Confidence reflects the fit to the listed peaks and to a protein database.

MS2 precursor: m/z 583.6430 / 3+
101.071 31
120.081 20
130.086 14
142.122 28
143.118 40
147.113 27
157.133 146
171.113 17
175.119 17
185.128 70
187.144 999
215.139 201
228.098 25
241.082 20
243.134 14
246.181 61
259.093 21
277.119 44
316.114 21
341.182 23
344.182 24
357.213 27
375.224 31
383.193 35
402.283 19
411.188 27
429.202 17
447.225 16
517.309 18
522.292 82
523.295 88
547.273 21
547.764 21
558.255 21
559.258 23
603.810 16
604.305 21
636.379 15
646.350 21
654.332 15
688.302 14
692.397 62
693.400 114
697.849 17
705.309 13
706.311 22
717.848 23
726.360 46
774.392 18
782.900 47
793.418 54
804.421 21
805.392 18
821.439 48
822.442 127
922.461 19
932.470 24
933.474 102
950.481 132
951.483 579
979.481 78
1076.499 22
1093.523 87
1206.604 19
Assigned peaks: immonium F = 120.08, a2 = 157.13, y1 = 175.12, b2 = 185.13, y3 = 402.28, y4 = 517.31, y9^2+ = 547.27, y10^2+ = 603.81, y5 = 646.35, y11^2+ = 654.33, y12^2+ = 697.85, y13-17^2+ = 717.85, y13^2+ = 726.36, y14-17^2+ = 774.39, y14^2+ = 782.90, y6 = 793.42, y7 = 922.46, y8 = 979.48, y9-17 = 1076.50, y9 = 1093.52, y10 = 1206.60
Sequence: AILGSTLNGEFEDVKR, probability 0.99
Mass error: -1.9 ppm
Residues the ladder does not order: A1-I2, V14-K15

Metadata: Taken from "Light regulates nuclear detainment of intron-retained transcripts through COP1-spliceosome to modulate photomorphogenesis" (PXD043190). Material from Arabidopsis thaliana was analysed. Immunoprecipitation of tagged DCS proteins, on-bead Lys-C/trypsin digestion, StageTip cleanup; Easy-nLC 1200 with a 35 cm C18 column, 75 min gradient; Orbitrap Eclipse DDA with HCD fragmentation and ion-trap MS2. Proteins were digested with trypsin. Fragmentation used: HCD.